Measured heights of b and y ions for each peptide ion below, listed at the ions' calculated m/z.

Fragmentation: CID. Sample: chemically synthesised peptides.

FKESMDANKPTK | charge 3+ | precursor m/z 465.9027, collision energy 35
(138.589, 1) <b2(2+)>
(147.113, 2) <y1>
(203.110, 1) <b3(2+)>
(237.158, 1) <y4(2+)>
(248.160, 1) <y2>
(276.171, 13) <b2>
(294.179, 2) <y5(2+)>
(312.147, 2) <b5(2+)>
(329.698, 27) <y6(2+)>
(345.213, 10) <y3>
(369.660, 4) <b6(2+)>
(387.211, 5) <y7(2+)>
(405.179, 6) <b7(2+)>
(405.213, 6) <b3>
(452.731, 4) <y8(2+)>
(473.308, 3) <y4>
(492.245, 1) <b4>
(496.247, 16) <y9(2+)>
(526.247, 1) <b9(2+)>
(560.769, 100) <y10(2+)>
(574.774, 1) <b10(2+)>
(587.351, 6) <y5>
(623.286, 2) <b5>
(624.816, 26) <y11(2+)>
(625.298, 26) <b11(2+)>
(658.388, 6) <y6>
(738.313, 12) <b6>
(773.415, 4) <y7>
(809.350, 2) <b7>
(904.456, 1) <y8>
(923.393, 1) <b8>
(991.488, 1) <y9>
(1051.488, 1) <b9>
(1120.530, 1) <y10>

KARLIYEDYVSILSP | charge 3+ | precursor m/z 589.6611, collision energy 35
(200.139, 1) <b2>
(203.103, 7) <y2>
(235.166, 1) <b4(2+)>
(291.708, 1) <b5(2+)>
(316.187, 1) <y3>
(356.240, 1) <b3>
(373.240, 1) <b6(2+)>
(429.271, 1) <y4>
(437.761, 2) <b7(2+)>
(469.325, 1) <b4>
(495.274, 3) <b8(2+)>
(516.303, 1) <y5>
(576.806, 2) <b9(2+)>
(582.409, 2) <b5>
(615.371, 1) <y6>
(626.340, 3) <b10(2+)>
(669.856, 2) <b11(2+)>
(726.398, 21) <b12(2+)>
(745.472, 1) <b6>
(778.435, 1) <y7>
(782.940, 92) <b13(2+)>
(819.940, 2) <y14(2+)>
(826.456, 100) <b14(2+)>
(874.515, 1) <b7>
(893.461, 1) <y8>
(989.541, 1) <b8>
(1022.504, 1) <y9>
(1152.605, 1) <b9>
(1251.673, 1) <b10>
(1338.705, 1) <b11>

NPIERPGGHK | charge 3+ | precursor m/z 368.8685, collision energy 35
(147.113, 4) <y1>
(171.100, 1) <y3(2+)>
(212.103, 15) <b2>
(248.137, 3) <y5(2+)>
(284.172, 12) <y2>
(305.669, 6) <b5(2+)>
(325.187, 100) <b3>
(326.188, 15) <y6(2+)>
(341.193, 56) <y3>
(354.195, 22) <b6(2+)>
(382.706, 3) <b7(2+)>
(390.709, 28) <y7(2+)>
(411.217, 2) <b8(2+)>
(447.251, 53) <y8(2+)>
(454.230, 3) <b4>
(479.746, 9) <b9(2+)>
(495.778, 23) <y9(2+)>
(610.331, 3) <b5>
(651.369, 1) <y6>

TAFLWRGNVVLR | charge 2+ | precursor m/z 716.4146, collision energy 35
(288.203, 8) <y2>
(320.160, 29) <b3>
(329.206, 1) <y6(2+)>
(387.271, 12) <y3>
(388.216, 4) <b6(2+)>
(407.256, 4) <y7(2+)>
(416.727, 2) <b7(2+)>
(433.245, 7) <b4>
(473.748, 4) <b8(2+)>
(486.340, 14) <y4>
(500.296, 8) <y8(2+)>
(523.283, 11) <b9(2+)>
(556.838, 8) <y9(2+)>
(572.817, 3) <b10(2+)>
(600.383, 11) <y5>
(619.324, 8) <b5>
(629.359, 5) <b11(2+)>
(630.372, 21) <y10(2+)>
(657.404, 100) <y6>
(665.891, 19) <y11(2+)>
(775.425, 24) <b6>
(813.505, 4) <y7>
(832.446, 4) <b7>
(946.489, 12) <b8>
(999.585, 5) <y8>
(1045.558, 37) <b9>
(1112.669, 1) <y9>
(1144.626, 53) <b10>
(1257.710, 78) <b11>
(1259.737, 4) <y10>
(1330.774, 1) <y11>

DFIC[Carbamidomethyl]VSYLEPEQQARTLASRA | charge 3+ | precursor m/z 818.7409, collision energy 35
(246.156, 1) <y2>
(259.158, 1) <y5(2+)>
(263.103, 5) <b2>
(333.188, 1) <y3>
(376.187, 5) <b3>
(387.733, 1) <y7(2+)>
(404.225, 1) <y4>
(423.251, 1) <y8(2+)>
(487.281, 1) <y9(2+)>
(517.309, 1) <y5>
(536.217, 4) <b4>
(551.310, 1) <y10(2+)>
(615.831, 1) <y11(2+)>
(618.357, 1) <y6>
(635.286, 8) <b5>
(664.357, 41) <y12(2+)>
(722.318, 4) <b6>
(728.879, 45) <y13(2+)>
(774.458, 2) <y7>
(785.421, 41) <y14(2+)>
(845.495, 1) <y8>
(866.952, 31) <y15(2+)>
(885.381, 3) <b7>
(910.469, 100) <y16(2+)>
(918.933, 1) <b15(2+)>
(960.003, 34) <y17(2+)>
(969.457, 1) <b16(2+)>
(973.554, 1) <y9>
(998.465, 9) <b8>
(1040.018, 73) <y18(2+)>
(1061.517, 1) <b18(2+)>
(1096.560, 16) <y19(2+)>
(1101.612, 1) <y10>
(1105.033, 1) <b19(2+)>
(1127.508, 6) <b9>
(1170.094, 1) <y20(2+)>
(1183.084, 1) <b20(2+)>
(1224.561, 1) <b10>
(1230.655, 1) <y11>
(1353.603, 1) <b11>
(1481.662, 1) <b12>
(1609.720, 1) <b13>

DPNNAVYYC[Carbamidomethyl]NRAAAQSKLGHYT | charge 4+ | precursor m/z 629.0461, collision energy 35
(213.087, 7) <b2>
(239.108, 2) <y4(2+)>
(240.134, 2) <y6(3+)>
(269.145, 1) <y7(3+)>
(283.129, 23) <y2>
(295.650, 1) <y5(2+)>
(327.130, 10) <b3>
(335.510, 2) <y9(3+)>
(359.189, 3) <y10(3+)>
(359.698, 3) <y6(2+)>
(403.214, 6) <y7(2+)>
(420.188, 4) <y3>
(441.173, 28) <b4>
(467.243, 11) <y8(2+)>
(472.916, 4) <y13(3+)>
(477.209, 11) <y4>
(502.762, 5) <y9(2+)>
(512.210, 67) <b5>
(526.260, 23) <y14(3+)>
(538.280, 3) <y10(2+)>
(573.799, 13) <y11(2+)>
(590.293, 38) <y5>
(611.278, 64) <b6>
(641.964, 3) <b17(3+)>
(651.849, 8) <y12(2+)>
(679.658, 6) <b18(3+)>
(684.294, 11) <b11(2+)>
(698.666, 12) <b19(3+)>
(718.388, 23) <y6>
(719.812, 10) <b12(2+)>
(729.685, 100) <y19(3+)>
(744.352, 67) <b20(3+)>
(755.331, 14) <b13(2+)>
(774.342, 13) <b7>
(788.886, 46) <y14(2+)>
(790.849, 10) <b14(2+)>
(798.706, 7) <b21(3+)>
(800.050, 82) <y21(3+)>
(805.420, 31) <y7>
(854.878, 18) <b15(2+)>
(870.418, 65) <y15(2+)>
(898.394, 5) <b16(2+)>
(933.479, 6) <y8>
(937.405, 17) <b8>
(951.949, 73) <y16(2+)>
(962.442, 6) <b17(2+)>
(1001.484, 24) <y17(2+)>
(1004.516, 6) <y9>
(1018.984, 1) <b18(2+)>
(1037.002, 7) <y18(2+)>
(1047.495, 1) <b19(2+)>
(1075.553, 2) <y10>
(1097.436, 1) <b9>
(1146.590, 1) <y11>
(1197.556, 1) <b21(2+)>
(1199.572, 1) <y21(2+)>
(1211.479, 1) <b10>
(1302.691, 1) <y12>
(1367.580, 1) <b11>
(1416.734, 1) <y13>
(1509.654, 1) <b13>
(1580.691, 1) <b14>

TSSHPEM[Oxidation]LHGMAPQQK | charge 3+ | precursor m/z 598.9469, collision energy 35
(189.087, 1) <b2>
(207.093, 1) <b4(2+)>
(275.171, 1) <y2>
(276.119, 1) <b3>
(351.684, 1) <y6(2+)>
(380.195, 1) <y7(2+)>
(403.230, 1) <y3>
(413.178, 13) <b4>
(448.724, 7) <y8(2+)>
(500.283, 11) <y4>
(505.266, 14) <y9(2+)>
(510.231, 4) <b5>
(518.729, 14) <b9(2+)>
(547.240, 12) <b10(2+)>
(571.320, 17) <y5>
(578.784, 18) <y10(2+)>
(612.760, 4) <b11(2+)>
(639.273, 3) <b6>
(643.305, 2) <y11(2+)>
(648.279, 15) <b12(2+)>
(691.831, 100) <y12(2+)>
(696.805, 3) <b13(2+)>
(702.360, 5) <y6>
(759.382, 23) <y7>
(760.361, 25) <y13(2+)>
(760.835, 25) <b14(2+)>
(786.309, 2) <b7>
(803.877, 15) <y14(2+)>
(824.864, 12) <b15(2+)>
(847.393, 2) <y15(2+)>
(896.441, 2) <y8>
(899.393, 6) <b8>
(1009.525, 1) <y9>
(1036.452, 1) <b9>
(1156.560, 1) <y10>
(1224.514, 1) <b11>
(1285.603, 1) <y11>
(1295.551, 2) <b12>
(1382.656, 1) <y12>
(1520.662, 1) <b14>

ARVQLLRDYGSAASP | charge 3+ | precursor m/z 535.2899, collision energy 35
(203.103, 7) <y2>
(228.140, 1) <b4(2+)>
(228.146, 1) <b2>
(274.140, 1) <y3>
(284.682, 1) <b5(2+)>
(327.214, 1) <b3>
(341.224, 1) <b6(2+)>
(345.177, 1) <y4>
(419.275, 1) <b7(2+)>
(455.272, 1) <b4>
(462.215, 1) <y9(2+)>
(476.788, 2) <b8(2+)>
(489.230, 1) <y6>
(518.757, 1) <y10(2+)>
(558.320, 1) <b9(2+)>
(568.357, 1) <b5>
(575.299, 1) <y11(2+)>
(586.830, 1) <b10(2+)>
(630.346, 6) <b11(2+)>
(639.328, 1) <y12(2+)>
(652.294, 4) <y7>
(665.865, 29) <b12(2+)>
(681.441, 1) <b6>
(701.383, 49) <b13(2+)>
(744.900, 100) <b14(2+)>
(767.321, 1) <y8>
(923.422, 1) <y9>
(952.569, 1) <b8>

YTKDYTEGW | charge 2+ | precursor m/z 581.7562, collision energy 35
(205.097, 37) <y1>
(262.119, 63) <y2>
(265.118, 31) <b2>
(336.155, 1) <b5(2+)>
(386.679, 1) <b6(2+)>
(391.161, 12) <y3>
(393.213, 7) <b3>
(449.701, 1) <y7(2+)>
(451.201, 2) <b7(2+)>
(479.711, 35) <b8(2+)>
(492.209, 28) <y4>
(500.225, 1) <y8(2+)>
(508.240, 20) <b4>
(655.272, 11) <y5>
(671.304, 38) <b5>
(770.299, 12) <y6>
(772.351, 30) <b6>
(898.394, 100) <y7>
(901.394, 86) <b7>
(958.415, 73) <b8>
(999.442, 17) <y8>

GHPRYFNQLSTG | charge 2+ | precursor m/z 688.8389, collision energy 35
(195.088, 4) <b2>
(264.119, 2) <y3>
(292.140, 1) <b3>
(377.203, 2) <y4>
(436.712, 1) <b7(2+)>
(448.242, 4) <b4>
(500.741, 28) <b8(2+)>
(505.262, 3) <y5>
(543.272, 17) <y9(2+)>
(557.283, 100) <b9(2+)>
(591.799, 47) <y10(2+)>
(600.799, 76) <b10(2+)>
(611.305, 4) <b5>
(619.305, 4) <y6>
(651.323, 39) <b11(2+)>
(660.328, 1) <y11(2+)>
(758.373, 12) <b6>
(766.373, 1) <y7>
(872.416, 8) <b7>
(929.436, 3) <y8>
(1000.475, 14) <b8>
(1085.537, 1) <y9>
(1113.559, 17) <b9>
(1182.590, 60) <y10>
(1200.591, 3) <b10>

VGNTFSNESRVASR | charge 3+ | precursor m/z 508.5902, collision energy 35
(157.097, 4) <b2>
(167.098, 1) <y3(2+)>
(175.119, 2) <y1>
(262.151, 1) <y2>
(271.140, 6) <b3>
(294.682, 2) <y5(2+)>
(333.188, 2) <y3>
(338.198, 26) <y6(2+)>
(372.188, 10) <b4>
(402.720, 7) <y7(2+)>
(432.257, 2) <y4>
(459.741, 11) <y8(2+)>
(503.257, 61) <y9(2+)>
(519.256, 3) <b5>
(546.757, 1) <b10(2+)>
(576.791, 100) <y10(2+)>
(588.358, 2) <y5>
(596.291, 1) <b11(2+)>
(606.288, 1) <b6>
(627.315, 54) <y11(2+)>
(631.810, 1) <b12(2+)>
(675.326, 22) <b13(2+)>
(675.390, 22) <y6>
(684.337, 70) <y12(2+)>
(712.847, 85) <y13(2+)>
(720.331, 1) <b7>
(804.432, 1) <y7>
(849.374, 1) <b8>
(918.475, 1) <y8>
(936.406, 1) <b9>
(1005.507, 1) <y9>

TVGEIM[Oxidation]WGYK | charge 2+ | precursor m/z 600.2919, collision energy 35
(201.123, 11) <b2>
(258.145, 2) <b3>
(310.176, 3) <y2>
(367.198, 6) <y3>
(387.187, 5) <b4>
(407.202, 1) <y6(2+)>
(500.234, 19) <y8(2+)>
(500.271, 19) <b5>
(549.768, 4) <y9(2+)>
(553.277, 4) <y4>
(647.307, 1) <b6>
(700.312, 18) <y5>
(813.396, 16) <y6>
(833.386, 5) <b7>
(890.408, 3) <b8>
(942.439, 4) <y7>
(999.460, 100) <y8>
(1053.471, 13) <b9>
(1098.529, 1) <y9>

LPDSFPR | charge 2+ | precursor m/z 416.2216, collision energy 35
(175.119, 2) <y1>
(211.144, 6) <b2>
(272.172, 6) <y2>
(311.153, 1) <y5(2+)>
(326.171, 5) <b3>
(359.680, 100) <y6(2+)>
(419.240, 1) <y3>
(506.272, 9) <y4>
(560.271, 2) <b5>
(621.299, 23) <y5>
(657.324, 1) <b6>
(718.352, 17) <y6>

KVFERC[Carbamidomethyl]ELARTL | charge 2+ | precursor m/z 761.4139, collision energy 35
(228.171, 2) <b2>
(233.150, 2) <y2>
(375.239, 3) <b3>
(389.251, 7) <y3>
(460.288, 16) <y4>
(475.232, 1) <b7(2+)>
(504.282, 8) <b4>
(509.777, 64) <y8(2+)>
(531.774, 5) <b8(2+)>
(567.292, 7) <b9(2+)>
(573.372, 62) <y5>
(574.298, 24) <y9(2+)>
(645.343, 100) <b10(2+)>
(647.832, 26) <y10(2+)>
(660.383, 25) <b5>
(695.867, 31) <b11(2+)>
(697.366, 30) <y11(2+)>
(702.414, 17) <y6>
(820.413, 4) <b6>
(862.445, 44) <y7>
(949.456, 64) <b7>
(1018.546, 19) <y8>
(1062.540, 11) <b8>
(1133.577, 16) <b9>
(1147.589, 1) <y9>
(1289.678, 1) <b10>
(1294.657, 2) <y10>
(1393.726, 3) <y11>